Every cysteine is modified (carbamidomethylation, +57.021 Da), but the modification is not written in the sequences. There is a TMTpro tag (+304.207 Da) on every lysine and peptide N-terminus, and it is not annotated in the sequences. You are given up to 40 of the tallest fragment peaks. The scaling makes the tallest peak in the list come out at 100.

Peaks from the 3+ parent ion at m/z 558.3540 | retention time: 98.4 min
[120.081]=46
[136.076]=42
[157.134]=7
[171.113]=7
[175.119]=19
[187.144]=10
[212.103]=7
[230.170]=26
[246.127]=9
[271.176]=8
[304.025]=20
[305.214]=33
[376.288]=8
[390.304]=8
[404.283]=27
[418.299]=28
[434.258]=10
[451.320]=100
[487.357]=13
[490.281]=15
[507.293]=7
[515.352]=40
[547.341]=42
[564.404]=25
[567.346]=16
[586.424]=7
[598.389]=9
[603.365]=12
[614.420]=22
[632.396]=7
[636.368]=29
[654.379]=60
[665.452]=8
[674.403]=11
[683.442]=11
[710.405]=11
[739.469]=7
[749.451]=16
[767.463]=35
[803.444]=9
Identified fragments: y1 +K 451.320, y2 +L 564.404, y3 +T 665.452, b1 +V 404.283, b2 +Y 567.346, b3 +S 654.379, b4 +I 767.463, b3-H2O 636.368, b4-H2O 749.451, a1 376.288, a4 739.469, internal LG 171.113, imm(Y) 136.076, cleaved tag 305.214
Shortlist:
1) VYSILGATLK (confidence 0.99)
Theoretical neutral mass: 1672.0420 Da; Precursor mass error: -1.1 ppm; Intensity explained: 50%; Backbone bonds with an ion: 7 of 9; Source protein: WD repeat-containing protein 1 (Wdr1, Q5RKI0); Location: 471-480; Organism: Rattus norvegicus

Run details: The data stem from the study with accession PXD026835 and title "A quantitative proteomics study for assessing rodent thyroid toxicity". Organism of origin: Rattus norvegicus. Recorded for this sample: strain: Wistar (RjHan:WI), male; material: liver; fraction: 1. Digested with trypsin. The spectra come from Q Exactive HF, and fragmentation was by HCD.